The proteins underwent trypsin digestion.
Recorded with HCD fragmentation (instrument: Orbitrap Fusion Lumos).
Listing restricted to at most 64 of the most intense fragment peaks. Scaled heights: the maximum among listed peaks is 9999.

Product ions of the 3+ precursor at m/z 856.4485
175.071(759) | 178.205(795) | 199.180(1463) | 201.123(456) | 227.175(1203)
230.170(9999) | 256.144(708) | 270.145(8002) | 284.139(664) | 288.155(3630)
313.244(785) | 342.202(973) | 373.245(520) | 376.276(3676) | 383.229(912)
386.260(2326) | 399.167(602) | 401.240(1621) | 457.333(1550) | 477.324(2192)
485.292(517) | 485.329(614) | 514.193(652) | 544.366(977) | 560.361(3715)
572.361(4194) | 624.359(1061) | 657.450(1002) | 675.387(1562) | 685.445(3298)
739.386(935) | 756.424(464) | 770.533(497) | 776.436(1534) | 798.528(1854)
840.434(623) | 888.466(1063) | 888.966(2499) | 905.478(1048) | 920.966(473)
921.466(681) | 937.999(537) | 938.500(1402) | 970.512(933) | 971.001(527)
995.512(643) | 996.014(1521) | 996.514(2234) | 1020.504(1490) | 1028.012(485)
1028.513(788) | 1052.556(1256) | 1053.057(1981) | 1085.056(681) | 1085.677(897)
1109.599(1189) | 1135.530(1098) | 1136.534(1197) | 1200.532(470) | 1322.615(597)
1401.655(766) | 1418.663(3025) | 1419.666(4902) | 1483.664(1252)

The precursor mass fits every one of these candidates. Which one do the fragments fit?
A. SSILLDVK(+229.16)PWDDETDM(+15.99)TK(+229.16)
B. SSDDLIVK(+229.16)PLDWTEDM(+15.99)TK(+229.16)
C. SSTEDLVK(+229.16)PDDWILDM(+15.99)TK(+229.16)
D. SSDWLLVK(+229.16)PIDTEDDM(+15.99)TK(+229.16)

A
Ion matches (b and y): 9 for A, 5 for B, 5 for C and 5 for D.

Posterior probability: 99%
Annotation: b2 at 175.071 | whole tag at 230.170 | b3-H2O at 270.145 | b3 at 288.155 | LLD internal at 342.202 | a4 at 373.245 | y1 at 376.276 | b4-H2O at 383.229 | PWD internal at 399.167 | b4 at 401.240 | y2 at 477.324 | PWDD internal at 514.193 | y3-CH4SO at 560.361 | DVK(+229.16) internal at 572.361 | y3 at 624.359 | y4-CH4SO at 675.387 | LDVK(+229.16) internal at 685.445 | y4 at 739.386 | K(+229.16)PWD internal at 756.424 | y5-CH4SO at 776.436 | y5 at 840.434 | y6-CH4SO at 905.478 | y7-CH4SO at 1020.504 | b8 at 1085.677 | y8-CH4SO at 1135.530 | y8-CH4SO isotope at 1136.534 | y10-CH4SO at 1418.663 | y10-CH4SO isotope at 1419.666